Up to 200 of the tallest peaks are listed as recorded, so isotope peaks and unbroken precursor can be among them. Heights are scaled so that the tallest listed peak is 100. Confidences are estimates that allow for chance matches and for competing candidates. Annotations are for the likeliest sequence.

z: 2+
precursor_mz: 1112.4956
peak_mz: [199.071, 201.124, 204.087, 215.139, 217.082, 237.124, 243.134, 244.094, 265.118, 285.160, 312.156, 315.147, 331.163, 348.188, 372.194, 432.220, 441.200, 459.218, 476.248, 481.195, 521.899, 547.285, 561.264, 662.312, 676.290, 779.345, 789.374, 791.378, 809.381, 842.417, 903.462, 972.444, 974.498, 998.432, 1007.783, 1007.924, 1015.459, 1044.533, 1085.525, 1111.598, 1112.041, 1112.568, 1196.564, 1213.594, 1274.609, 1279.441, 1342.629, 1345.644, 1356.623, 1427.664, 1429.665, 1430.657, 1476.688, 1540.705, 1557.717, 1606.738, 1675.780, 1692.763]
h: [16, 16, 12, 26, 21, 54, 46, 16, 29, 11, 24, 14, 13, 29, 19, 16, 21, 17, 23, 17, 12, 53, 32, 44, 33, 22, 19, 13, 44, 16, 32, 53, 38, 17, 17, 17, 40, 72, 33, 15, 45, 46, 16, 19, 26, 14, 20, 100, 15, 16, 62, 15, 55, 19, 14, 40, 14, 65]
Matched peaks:
y3	348.188
y4	476.248
y5	547.285
y6	662.312
y7	809.381
y8	972.444
y9	1085.525
y10	1213.594
y11	1342.629
y12	1429.665
y13	1557.717
b2	265.118
b4	481.195
y3-NH3	331.163
y4-NH3	459.218
y7-H2O	791.378
y10-NH3	1196.564
y13-NH3	1540.705
a2	237.124
y12 isotope	1430.657
Matches:
  TYTDWQSEQLYFDAQNSK, 99%
Calculated monoisotopic mass: 2222.9756 Da
Intensity explained: 35%
Bond coverage: 13 of 17
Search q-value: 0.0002
Organism: Saccharomyces cerevisiae
Measured neutral mass: 2222.977 Da

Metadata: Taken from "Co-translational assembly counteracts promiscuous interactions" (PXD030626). In terms of species, the sample is from Saccharomyces cerevisiae. Cleavage enzyme: trypsin. The experiment used Orbitrap Fusion Lumos as its mass spectrometer. These are deconvoluted peaks, so an ion of higher charge, the precursor included, can appear at its 1+ m/z.